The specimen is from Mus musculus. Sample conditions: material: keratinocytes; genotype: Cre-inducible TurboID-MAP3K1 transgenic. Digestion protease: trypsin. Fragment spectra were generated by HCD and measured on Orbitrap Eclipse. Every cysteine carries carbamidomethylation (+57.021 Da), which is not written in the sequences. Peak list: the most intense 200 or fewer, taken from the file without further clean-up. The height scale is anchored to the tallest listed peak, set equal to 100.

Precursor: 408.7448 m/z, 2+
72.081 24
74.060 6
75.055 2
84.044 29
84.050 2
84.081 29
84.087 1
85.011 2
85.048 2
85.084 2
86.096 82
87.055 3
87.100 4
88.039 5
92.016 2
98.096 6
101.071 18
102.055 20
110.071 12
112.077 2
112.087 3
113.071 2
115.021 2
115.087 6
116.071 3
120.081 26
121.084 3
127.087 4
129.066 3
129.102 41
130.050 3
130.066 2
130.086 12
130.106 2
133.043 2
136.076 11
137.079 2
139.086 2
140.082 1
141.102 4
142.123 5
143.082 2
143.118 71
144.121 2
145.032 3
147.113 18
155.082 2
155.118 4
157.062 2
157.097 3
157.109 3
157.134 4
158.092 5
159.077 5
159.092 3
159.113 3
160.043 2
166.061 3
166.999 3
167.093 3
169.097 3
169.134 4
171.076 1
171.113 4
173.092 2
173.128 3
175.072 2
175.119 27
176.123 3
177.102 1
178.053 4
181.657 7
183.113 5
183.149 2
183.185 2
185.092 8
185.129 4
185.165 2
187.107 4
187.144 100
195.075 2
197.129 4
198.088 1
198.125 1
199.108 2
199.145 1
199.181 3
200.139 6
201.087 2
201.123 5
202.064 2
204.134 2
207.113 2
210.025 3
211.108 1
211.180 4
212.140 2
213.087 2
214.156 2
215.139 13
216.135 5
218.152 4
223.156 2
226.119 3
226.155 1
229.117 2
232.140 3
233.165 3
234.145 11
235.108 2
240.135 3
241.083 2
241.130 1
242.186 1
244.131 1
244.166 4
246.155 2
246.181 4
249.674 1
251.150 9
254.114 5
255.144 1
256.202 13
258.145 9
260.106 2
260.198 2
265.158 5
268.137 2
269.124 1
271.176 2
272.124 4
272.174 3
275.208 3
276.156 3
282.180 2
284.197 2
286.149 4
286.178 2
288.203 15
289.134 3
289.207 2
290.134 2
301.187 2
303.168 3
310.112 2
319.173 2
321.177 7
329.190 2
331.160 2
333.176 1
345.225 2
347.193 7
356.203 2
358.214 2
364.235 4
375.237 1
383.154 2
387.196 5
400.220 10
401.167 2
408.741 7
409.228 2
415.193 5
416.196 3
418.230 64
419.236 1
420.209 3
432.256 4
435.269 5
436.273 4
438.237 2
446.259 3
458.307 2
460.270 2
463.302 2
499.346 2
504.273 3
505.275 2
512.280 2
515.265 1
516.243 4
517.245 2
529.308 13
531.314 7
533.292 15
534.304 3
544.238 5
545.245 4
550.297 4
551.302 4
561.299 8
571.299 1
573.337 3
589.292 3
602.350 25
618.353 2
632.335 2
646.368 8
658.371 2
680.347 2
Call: TIALPSSK
Confidence: 99%
Mods: none
Molecular formula: C36H65N9O12
Calculated monoisotopic mass: 815.4753 Da
Precursor error: -0.3 ppm
Explained intensity: 37%
Organism: Mus musculus
Precursor neutral mass: 815.475 Da
Fragment matches:
ion	m/z
a1	74.060
imm. K-NH3	84.081
imm. L/I	86.096
imm. L/I 13C	87.100
y1-H2O	129.102
y1-NH3	130.086
y1	147.113
a2	187.144
b2-H2O	197.129
b2	215.139
y2-H2O	216.135
y2	234.145
int(PSS-H2O)	254.114
int(PSS)	272.124
int(ALP)	282.180
b3	286.178
y3-H2O	303.168
y3	321.177
y4-H2O	400.220
y4	418.230
y4 13C	419.236
y5	531.314
y6	602.350